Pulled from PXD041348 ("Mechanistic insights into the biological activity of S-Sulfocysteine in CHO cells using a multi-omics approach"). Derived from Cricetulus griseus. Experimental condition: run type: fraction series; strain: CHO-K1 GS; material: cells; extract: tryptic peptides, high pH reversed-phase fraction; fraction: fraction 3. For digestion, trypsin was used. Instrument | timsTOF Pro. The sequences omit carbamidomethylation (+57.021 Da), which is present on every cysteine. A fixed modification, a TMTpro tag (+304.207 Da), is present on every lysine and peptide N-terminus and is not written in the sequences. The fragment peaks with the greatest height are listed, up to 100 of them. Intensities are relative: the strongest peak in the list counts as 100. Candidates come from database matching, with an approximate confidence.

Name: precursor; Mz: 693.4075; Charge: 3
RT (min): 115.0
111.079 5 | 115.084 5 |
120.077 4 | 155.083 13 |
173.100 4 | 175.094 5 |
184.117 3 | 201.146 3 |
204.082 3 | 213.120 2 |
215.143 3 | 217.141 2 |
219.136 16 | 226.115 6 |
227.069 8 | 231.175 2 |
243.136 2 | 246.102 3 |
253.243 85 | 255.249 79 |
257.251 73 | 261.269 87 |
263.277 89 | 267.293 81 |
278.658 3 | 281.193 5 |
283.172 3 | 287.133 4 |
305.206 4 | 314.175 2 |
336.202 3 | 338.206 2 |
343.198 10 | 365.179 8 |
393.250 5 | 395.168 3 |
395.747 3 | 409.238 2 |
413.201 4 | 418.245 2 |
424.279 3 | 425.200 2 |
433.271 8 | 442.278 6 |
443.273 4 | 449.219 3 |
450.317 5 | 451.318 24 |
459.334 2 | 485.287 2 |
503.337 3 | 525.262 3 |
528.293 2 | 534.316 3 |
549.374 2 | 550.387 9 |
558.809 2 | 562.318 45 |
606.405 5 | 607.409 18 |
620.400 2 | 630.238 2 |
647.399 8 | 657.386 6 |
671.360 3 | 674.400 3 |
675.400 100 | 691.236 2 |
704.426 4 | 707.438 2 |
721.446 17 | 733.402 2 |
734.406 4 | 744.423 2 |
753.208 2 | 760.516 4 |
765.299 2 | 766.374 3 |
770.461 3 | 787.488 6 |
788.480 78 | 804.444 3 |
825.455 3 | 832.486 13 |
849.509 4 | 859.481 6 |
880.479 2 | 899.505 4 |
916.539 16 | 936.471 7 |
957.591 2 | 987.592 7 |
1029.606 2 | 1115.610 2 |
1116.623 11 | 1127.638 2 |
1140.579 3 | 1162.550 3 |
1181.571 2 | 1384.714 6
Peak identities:
| m/z | ion |
|---|---|
| 451.318 | y1+ +K |
| 550.387 | y2+ +V |
| 607.409 | y3+ +G |
| 721.446 | y4+ +N |
| 849.509 | y5+ +Q |
| 433.271 | b1+ +Q |
| 562.318 | b2+ +E |
| 675.400 | b3+ +L |
| 788.480 | b4+ +I |
| 916.539 | b5+ +Q |
| 1116.623 | b7+ +AE |
| 704.426 | y4-NH3+ |
| 832.486 | y5-NH3+ |
| 657.386 | b3-H2O+ |
| 770.461 | b4-H2O+ |
| 899.505 | b5-NH3+ |
| 534.316 | a2+ |
| 647.399 | a3+ |
Peptide call: QELIQAEIQNGVK
Match probability: 0.99
Formula: C79[13C]14H158N20[15N]4O28 | Calculated monoisotopic mass: 2077.2028 Da | Precursor error: -1.0 ppm | Share of listed intensity explained: 32% | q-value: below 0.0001 | Order not fixed by the main ion series: A6-E7